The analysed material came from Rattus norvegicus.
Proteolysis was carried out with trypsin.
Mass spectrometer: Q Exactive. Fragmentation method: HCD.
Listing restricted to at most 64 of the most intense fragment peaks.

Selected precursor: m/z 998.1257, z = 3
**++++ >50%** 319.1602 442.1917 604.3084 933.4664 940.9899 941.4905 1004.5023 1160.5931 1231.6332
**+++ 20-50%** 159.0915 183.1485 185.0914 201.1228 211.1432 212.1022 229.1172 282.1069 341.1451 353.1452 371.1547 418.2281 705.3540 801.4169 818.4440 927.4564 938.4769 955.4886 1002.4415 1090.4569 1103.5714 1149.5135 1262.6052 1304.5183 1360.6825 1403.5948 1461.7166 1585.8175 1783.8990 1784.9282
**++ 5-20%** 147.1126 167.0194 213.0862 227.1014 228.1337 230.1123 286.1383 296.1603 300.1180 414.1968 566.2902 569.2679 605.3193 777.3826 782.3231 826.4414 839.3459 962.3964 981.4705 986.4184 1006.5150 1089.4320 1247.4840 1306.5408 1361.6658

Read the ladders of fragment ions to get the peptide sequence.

The precursor appears at m/z 998.1257 with charge 3+; its neutral mass is 2991.355 Da.

y ladder as read from the C-terminus, with water plus a proton (19.018) as the base:
y1 147.1126: +128.0948 = K
y3 319.1602: +172.0476 = maybe D + G; order not shown
y4 418.2281: +99.0679 = V
y5 604.3084: +186.0803 = W
y6 705.3540: +101.0456 = T
y7 818.4440: +113.0900 = L/I
y8 933.4664: +115.0224 = D
y9 1004.5023: +71.0359 = A
y10 1103.5714: +99.0691 = V
y11 1160.5931: +57.0217 = G
y12 1231.6332: +71.0401 = A
y13 1360.6825: +129.0493 = E
y14 1461.7166: +101.0341 = T
What remains between the final y ion and the whole peptide (MH+)? 1530.65 = a stretch that the mass alone does not identify

Take a proton (1.007) as the start and read the b series from the N-terminus:
b2 213.0862: +212.0789 = maybe D + P; order not shown
b3 300.1180: +87.0318 = S
b4 371.1547: +71.0367 = A
b5 442.1917: +71.0370 = A
b? 782.3231: +340.1314 = a stretch that the mass alone does not identify
b? 839.3459: +57.0228 = G
b? 986.4184: +147.0725 = F
b? 1089.4320: +103.0136 = C
b? 1304.5183: +215.0863 = maybe N + T, or Q + S; order not shown
b? 1403.5948: +99.0765 = V

Given the precursor mass, the b ion at 1403.5948 and the y ion at 1461.7166 break bonds that are 128.06 apart: Q

These singly charged ions give only part of the sequence: {212.0789}SAA{340.1314}GFC{215.0863}VQTEAGVADLTWV{172.0476}K. I and L are not distinguished.

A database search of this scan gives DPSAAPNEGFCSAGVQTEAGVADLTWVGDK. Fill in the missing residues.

DP weighs 212.080, for the gap of 212.0789.
PNE weighs 340.138, for the gap of 340.1314.
SAG weighs 215.091, for the gap of 215.0863.
GD weighs 172.048, for the gap of 172.0476.
The whole peptide comes to 2991.356 Da, against 2991.355 measured.

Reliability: near certain, 99%
Fragment assignments: 1004.5023 [y9], 442.1917 [b5], 1160.5931 [y11], 319.1602 [y3], 1231.6332 [y12], 604.3084 [y5], 933.4664 [y8], 418.2281 [y4], 705.3540 [y6], 1304.5183 [b14], 353.1452 [b4-H2O], 212.1022 [int. PN], 282.1069 [b3-H2O], 341.1451 [int. PNE], 1461.7166 [y14], 818.4440 [y7], 1403.5948 [b15], 159.0915 [imm W], 229.1172 [int. DL], 201.1228 [int. DL-CO], 1360.6825 [y13], 1103.5714 [y10], 185.0914 [a2], 371.1547 [b4], 801.4169 [y7-NH3], 147.1126 [y1], 213.0862 [b2], 782.3231 [b8], 986.4184 [b10], 839.3459 [b9], 1089.4320 [b11], 414.1968 [a5], 286.1383 [int. VAD], 230.1123 [int. QT], 228.1337 [int. VQ], 300.1180 [b3]